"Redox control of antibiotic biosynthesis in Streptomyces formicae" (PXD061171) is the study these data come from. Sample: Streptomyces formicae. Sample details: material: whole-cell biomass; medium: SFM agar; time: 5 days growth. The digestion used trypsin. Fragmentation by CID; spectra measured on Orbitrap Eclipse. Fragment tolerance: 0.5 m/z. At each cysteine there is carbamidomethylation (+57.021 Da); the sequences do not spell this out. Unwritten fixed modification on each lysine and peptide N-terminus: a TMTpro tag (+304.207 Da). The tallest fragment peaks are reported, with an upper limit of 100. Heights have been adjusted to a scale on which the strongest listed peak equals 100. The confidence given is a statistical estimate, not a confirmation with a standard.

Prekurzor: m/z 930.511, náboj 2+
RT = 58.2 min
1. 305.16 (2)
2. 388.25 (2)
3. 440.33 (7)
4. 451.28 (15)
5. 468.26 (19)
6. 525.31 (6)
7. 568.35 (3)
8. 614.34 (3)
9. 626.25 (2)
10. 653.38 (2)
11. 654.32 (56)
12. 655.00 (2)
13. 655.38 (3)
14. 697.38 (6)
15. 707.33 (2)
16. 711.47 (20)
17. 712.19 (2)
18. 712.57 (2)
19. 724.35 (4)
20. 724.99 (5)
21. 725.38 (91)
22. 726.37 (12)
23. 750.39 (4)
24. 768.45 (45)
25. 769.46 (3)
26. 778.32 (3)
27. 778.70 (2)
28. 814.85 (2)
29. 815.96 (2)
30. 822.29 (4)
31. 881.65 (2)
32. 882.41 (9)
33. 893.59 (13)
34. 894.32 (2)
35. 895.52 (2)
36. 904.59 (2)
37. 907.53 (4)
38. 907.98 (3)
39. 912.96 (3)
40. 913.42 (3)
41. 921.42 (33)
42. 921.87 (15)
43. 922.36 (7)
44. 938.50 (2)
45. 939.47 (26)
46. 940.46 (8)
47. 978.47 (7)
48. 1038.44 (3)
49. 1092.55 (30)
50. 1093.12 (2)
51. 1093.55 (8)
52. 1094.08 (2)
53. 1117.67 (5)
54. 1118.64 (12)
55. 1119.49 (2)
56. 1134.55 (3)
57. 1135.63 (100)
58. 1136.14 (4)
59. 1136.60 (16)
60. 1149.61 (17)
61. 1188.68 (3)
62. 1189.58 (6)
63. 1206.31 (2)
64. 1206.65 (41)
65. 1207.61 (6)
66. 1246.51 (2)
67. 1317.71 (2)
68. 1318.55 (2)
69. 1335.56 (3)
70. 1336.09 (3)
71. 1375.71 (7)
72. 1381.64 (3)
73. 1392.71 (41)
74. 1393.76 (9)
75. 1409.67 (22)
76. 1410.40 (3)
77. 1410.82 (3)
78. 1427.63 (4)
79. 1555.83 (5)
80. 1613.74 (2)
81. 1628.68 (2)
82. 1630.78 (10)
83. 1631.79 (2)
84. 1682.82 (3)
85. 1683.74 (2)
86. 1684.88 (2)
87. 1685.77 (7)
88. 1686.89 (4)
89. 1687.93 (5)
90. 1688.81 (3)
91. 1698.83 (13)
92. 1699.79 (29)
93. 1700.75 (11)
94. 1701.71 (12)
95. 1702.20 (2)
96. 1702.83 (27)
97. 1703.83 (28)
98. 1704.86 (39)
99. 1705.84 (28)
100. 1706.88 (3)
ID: YGEAPVGNGPYK
Estimated probability: 0.99
Chemical formula: C73[13C]14H132N16[15N]4O24 | Matched intensity: 61% | Bond coverage: 11 of 11 | From protein: Dipeptide-binding ABC transporter, periplasmic substrate-binding component (KY5_5211, A0A291QEU3) | Protein positions: 207-218 | Protein's organism: Streptomyces formicae | Order not fixed by the main ion series: none
Peak labels: 451.28 = y1 +K, 614.34 = y2 +Y, 711.47 = y3 +P, 768.45 = y4 +G, 882.41 = y5 +N, 939.47 = y6 +G, 1135.63 = y8 +PV, 568.35 = y8++, 1206.65 = y9 +A, 1392.71 = y11 +GE, 468.26 = b1 +Y, 525.31 = b2 +G, 654.32 = b3 +E, 725.38 = b4 +A, 822.29 = b5 +P, 978.47 = b7 +VG, 1092.55 = b8 +N, 1149.61 = b9 +G, 1409.67 = b11 +PY, 750.39 = y4-H2O, 1117.67 = y8-H2O, 1118.64 = y8-NH3, 1188.68 = y9-H2O, 1189.58 = y9-NH3, 1317.71 = y10-H2O, 1375.71 = y11-NH3, 707.33 = b4-H2O, 440.33 = a1, 626.25 = a3, 697.38 = a4, 1381.64 = a11, 726.37 = b4 isotope, 769.46 = y4 isotope, 940.46 = y6 isotope, 1119.49 = y8-NH3 isotope, 1207.61 = y9 isotope, 1393.76 = y11 isotope